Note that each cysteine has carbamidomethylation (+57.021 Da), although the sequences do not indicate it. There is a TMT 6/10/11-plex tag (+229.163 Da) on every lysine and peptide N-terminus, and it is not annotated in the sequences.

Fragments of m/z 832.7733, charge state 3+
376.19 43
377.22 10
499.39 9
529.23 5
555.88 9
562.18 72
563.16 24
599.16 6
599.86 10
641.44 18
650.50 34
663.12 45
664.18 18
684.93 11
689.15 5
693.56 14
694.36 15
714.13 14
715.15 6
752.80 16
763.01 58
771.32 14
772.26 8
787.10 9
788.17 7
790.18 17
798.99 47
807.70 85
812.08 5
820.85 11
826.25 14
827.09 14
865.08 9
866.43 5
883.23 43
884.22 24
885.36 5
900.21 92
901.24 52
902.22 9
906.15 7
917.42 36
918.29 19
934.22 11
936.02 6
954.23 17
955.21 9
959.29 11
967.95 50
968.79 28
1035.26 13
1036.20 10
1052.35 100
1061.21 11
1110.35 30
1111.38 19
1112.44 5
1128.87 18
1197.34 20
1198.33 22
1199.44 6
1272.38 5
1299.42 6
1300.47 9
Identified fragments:
| m/z | ion |
|---|---|
| 376.19 | y1 +K |
| 562.18 | y2 +W |
| 663.12 | y3 +T |
| 826.25 | y4 +Y |
| 883.23 | y5 +G |
| 954.23 | y6 +A |
| 1299.42 | y9 +PTF |
| 650.50 | y9^2 |
| 693.56 | y10^2 +S |
| 798.99 | y12^2 +PI |
| 787.10 | b4 |
| 900.21 | b5 +L |
| 1110.35 | b7 +PI |
| 1197.34 | b8 +S |
| 599.16 | b8^2 |
| 807.70 | b12^2 |
| 917.42 | b14^2 +GY |
| 967.95 | b15^2 +T |
| 1061.21 | b16^2 +W |
| 689.15 | b10-H2O^2 |
| 763.01 | b11-H2O^2 |
| 377.22 | y1+i |
| 563.16 | y2+i |
| 664.18 | y3+i |
| 884.22 | y5+i |
| 901.24 | b5+i |
| 955.21 | y6+i |
| 1111.38 | b7+i |
Assignment: CFSYLPISPTFAGYTWK (confidence 99%)
Elemental formula: C115[13C]8H176N22[15N]2O29S
Precursor mass error: +0.6 ppm
Explained intensity: 65%
Backbone bonds with an ion: 10 of 16
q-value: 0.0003
Protein match: Solute carrier family 23 member 2 (Slc23a2, Q9EPR4)
Taxon: Mus musculus

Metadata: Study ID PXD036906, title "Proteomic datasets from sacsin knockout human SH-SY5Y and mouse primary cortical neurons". The specimen is from Mus musculus. Digestion enzyme: trypsin. Precursor fragmentation: CID. MS2 resolution: low (0.5 m/z tolerance).